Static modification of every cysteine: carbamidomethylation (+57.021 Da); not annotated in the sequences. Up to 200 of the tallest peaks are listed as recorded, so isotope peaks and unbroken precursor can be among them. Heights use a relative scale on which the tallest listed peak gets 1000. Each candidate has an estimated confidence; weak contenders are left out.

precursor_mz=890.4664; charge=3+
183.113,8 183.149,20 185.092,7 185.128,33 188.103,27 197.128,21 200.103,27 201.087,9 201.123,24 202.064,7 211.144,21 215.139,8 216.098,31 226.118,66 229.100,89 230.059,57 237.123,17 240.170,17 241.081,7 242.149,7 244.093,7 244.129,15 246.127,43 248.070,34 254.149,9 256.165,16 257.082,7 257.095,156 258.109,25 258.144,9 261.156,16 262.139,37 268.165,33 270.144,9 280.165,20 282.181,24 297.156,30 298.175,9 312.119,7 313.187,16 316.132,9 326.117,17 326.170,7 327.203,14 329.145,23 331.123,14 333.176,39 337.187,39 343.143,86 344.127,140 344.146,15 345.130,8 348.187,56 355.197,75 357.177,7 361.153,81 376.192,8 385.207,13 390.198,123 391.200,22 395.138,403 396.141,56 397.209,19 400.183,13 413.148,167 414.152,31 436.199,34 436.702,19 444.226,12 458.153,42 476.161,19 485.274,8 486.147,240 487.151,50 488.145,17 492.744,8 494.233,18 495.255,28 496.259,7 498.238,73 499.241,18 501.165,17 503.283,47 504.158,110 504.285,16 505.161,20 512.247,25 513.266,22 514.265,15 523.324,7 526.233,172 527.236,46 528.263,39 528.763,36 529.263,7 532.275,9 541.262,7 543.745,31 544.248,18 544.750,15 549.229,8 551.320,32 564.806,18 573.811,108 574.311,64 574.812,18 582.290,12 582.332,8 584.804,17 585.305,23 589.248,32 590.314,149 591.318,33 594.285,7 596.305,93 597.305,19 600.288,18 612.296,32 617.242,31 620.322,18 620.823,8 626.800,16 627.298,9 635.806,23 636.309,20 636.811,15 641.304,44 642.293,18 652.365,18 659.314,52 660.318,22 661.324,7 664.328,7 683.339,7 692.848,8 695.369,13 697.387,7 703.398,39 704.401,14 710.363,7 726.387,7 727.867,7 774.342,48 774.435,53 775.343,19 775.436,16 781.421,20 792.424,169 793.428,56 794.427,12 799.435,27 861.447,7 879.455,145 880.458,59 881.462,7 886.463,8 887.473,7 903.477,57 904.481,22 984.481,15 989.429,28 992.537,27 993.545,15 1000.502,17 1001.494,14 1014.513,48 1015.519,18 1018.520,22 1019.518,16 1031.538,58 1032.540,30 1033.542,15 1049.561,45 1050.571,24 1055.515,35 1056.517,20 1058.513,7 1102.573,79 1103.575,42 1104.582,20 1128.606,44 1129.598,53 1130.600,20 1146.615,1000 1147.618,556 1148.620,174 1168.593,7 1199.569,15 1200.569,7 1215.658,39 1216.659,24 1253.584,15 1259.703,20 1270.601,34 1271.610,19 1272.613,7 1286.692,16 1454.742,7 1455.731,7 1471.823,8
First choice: NTPQAFSQDPLALALAQEAISIGADK
Posterior probability: 99%
Could also be: none
PTMs: none; Elemental formula: C117H189N31O40; Calculated mass: 2668.3708 Da; Mass error: +2.5 ppm; Explained intensity: 18%; Species: Aliivibrio salmonicida
Peak annotations: 590.314 y6, 390.198 y4, 1102.573 y11, 1031.538 y10, 903.477 y9, 774.435 y8, 659.314 b6, 1014.513 y10-NH3, 503.283 y5, 641.304 b6-H2O, 1103.575 y11+i, 703.398 y7, 1215.658 y12, 333.176 y3, 262.139 y2, 1270.601 b12, 591.318 y6+i, 216.098 b2, 1032.540 y10+i, 989.429 b9, 188.103 a2, 512.247 b5, 1216.659 y12+i, 391.200 y4+i, 660.318 b6+i, 904.481 y9+i, 1104.582 y11+2i, 1271.610 b12+i, 494.233 b5-H2O, 1015.519 y10-NH3+i, 642.293 b6-NH3, 1286.692 y13, 775.436 y8+i, 504.285 y5+i, 1199.569 b11, 244.129 y2-H2O, 1033.542 y10+2i, 1253.584 b12-NH3, 704.401 y7+i, 485.274 y5-H2O, 1272.613 b12+2i, 1200.569 b11+i, 661.324 b6+2i

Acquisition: Derived from Aliivibrio salmonicida LFI1238. Recorded for this sample: strain: LFI1238; medium: minimal medium with 1% beta-chitin as sole carbon source; time: mid-exponential phase. The digesting enzyme was trypsin. Acquired on Q Exactive with HCD.